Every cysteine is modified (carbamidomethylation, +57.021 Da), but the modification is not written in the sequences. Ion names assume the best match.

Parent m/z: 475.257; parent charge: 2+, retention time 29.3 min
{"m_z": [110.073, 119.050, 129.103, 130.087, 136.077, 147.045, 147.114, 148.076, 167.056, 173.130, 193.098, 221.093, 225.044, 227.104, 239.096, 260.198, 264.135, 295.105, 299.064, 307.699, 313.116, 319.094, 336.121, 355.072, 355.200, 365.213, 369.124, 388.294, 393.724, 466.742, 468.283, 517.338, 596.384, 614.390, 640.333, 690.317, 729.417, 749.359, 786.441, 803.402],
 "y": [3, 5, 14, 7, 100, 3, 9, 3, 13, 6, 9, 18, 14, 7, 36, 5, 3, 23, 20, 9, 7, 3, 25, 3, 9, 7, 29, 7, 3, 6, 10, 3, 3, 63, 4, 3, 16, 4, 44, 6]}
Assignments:
- 147.114: y1 +K
- 260.198: y2 +L
- 388.294: y3 +K
- 517.338: y4 +E
- 614.390: y5 +P
- 307.699: y5++
- 729.417: y6 +D
- 365.213: y6++
- 786.441: y7 +G
- 393.724: y7++
- 221.093: b2 +YG
- 336.121: b3 +D
- 690.317: b6 +PEK
- 803.402: b7 +L
- 129.103: y1-H2O
- 130.087: y1-NH3
- 596.384: y5-H2O
- 193.098: a2
- 466.742: precursor-NH3++
- 227.104: int. PE
- 355.200: int. PEK
- 468.283: int. PEKL
- 136.077: imm(Y)
Rank 1: YGDPEKLK - very high
Mods: none | Molecular formula: C43H68N10O14 | Matched intensity: 68% | Bonds covered: 7 of 7 | Source protein: ATP-sensitive inward rectifier potassium channel 10 (KCNJ10, P78508) | Location: 349-356 | Precursor neutral mass: 948.499 Da

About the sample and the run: organism=Homo sapiens. The digestion used trypsin. The technique used to fragment the peptides was HCD.